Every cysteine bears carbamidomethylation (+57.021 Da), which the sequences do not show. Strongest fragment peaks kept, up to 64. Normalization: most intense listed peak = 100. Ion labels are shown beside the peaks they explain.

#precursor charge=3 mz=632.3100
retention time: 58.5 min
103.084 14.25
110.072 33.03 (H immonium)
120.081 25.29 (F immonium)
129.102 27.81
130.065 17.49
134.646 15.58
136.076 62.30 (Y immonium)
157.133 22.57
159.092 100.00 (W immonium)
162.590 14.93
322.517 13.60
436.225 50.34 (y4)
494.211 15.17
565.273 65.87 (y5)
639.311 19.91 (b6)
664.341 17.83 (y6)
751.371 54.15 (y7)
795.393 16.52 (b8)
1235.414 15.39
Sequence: TAHSELVGYWSVEFGGR [90%]
Modified residues: none; Elemental formula: C86H123N23O26; Monoisotopic mass: 1893.9010 Da; Precursor mass error: +3.8 ppm; Explained intensity: 74%; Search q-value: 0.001; Protein match: Protein NipSnap homolog 3A (NIPSNAP3A, Q9UFN0); Protein positions: 64-80; Stretches of unproven order: T1-L6, V7-G8, Y9-W10, F14-R17

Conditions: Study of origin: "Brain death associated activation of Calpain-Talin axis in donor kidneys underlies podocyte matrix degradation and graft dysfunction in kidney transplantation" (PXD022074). Species of origin: Homo sapiens. The proteins underwent trypsin digestion. Note that the instrument was Q Exactive HF.